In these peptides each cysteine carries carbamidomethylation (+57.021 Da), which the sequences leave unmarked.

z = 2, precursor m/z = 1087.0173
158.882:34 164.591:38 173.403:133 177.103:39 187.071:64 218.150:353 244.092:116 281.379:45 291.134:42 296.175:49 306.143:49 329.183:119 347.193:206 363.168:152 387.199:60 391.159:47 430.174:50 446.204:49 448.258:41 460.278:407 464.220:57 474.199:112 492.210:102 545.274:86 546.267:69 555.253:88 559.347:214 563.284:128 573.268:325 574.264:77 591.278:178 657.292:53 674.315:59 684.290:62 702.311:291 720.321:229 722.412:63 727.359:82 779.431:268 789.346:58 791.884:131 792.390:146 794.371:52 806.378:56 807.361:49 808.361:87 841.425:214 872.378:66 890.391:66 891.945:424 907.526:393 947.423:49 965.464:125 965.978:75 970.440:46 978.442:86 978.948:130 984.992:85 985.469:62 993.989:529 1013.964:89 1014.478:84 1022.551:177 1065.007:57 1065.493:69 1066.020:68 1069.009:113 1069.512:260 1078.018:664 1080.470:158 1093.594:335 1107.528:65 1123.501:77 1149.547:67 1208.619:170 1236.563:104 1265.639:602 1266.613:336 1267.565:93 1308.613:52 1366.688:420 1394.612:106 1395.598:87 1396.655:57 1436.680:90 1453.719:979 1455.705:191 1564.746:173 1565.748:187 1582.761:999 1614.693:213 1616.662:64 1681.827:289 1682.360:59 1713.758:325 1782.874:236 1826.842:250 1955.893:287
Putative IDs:
* GEGFTVESTGDADKGYVLQ(+0.98)AK, probability 99%
Modified residues: deamidation on Q19
Share of listed intensity explained: 78%
From protein: Uncharacterized protein (FEAC_18280, A0A0D8FTL5)
Residues: 29-49
Neutral mass: 2172.020 Da
Fragment assignments:
mz,ion
187.071,b2
218.150,y2
244.092,b3
306.143,int(GFT)
329.183,y3-H2O
347.193,y3
363.168,a4
391.159,b4
448.258,int(KGYV)
460.278,y4
474.199,b5-H2O
492.210,b5
559.347,y5
563.284,a6
573.268,b6-H2O
591.278,b6
702.311,b7-H2O
720.321,b7
722.412,y6
727.359,y14++
779.431,y7
789.346,b8-H2O
791.884,y15++
792.390,y15++ iso1
807.361,b8
841.425,y16++
890.391,b9-H2O
891.945,y17++
907.526,y8
947.423,b10-H2O
965.464,y18++
978.442,b19++
978.948,b19++ iso1
984.992,y19-H2O++
985.469,y19-NH3++
993.989,y19++
1013.964,b20++
1022.551,y9
1078.018,p-H2O++
1093.594,y10
1208.619,y11
1265.639,y12
1366.688,y13
1394.612,b14
1436.680,y14-NH3
1453.719,y14
1564.746,y15-H2O
1565.748,y15-NH3
1582.761,y15
1614.693,b16
1681.827,y16
1713.758,b17
1782.874,y17
1826.842,b18
1955.893,b19

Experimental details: The biological material was derived from Ferrimicrobium acidiphilum DSM 19497. Conditions of this sample: strain: DSM 19497; material: cells. Enzyme: trypsin. Fragmentation: HCD; instrument: Orbitrap Fusion.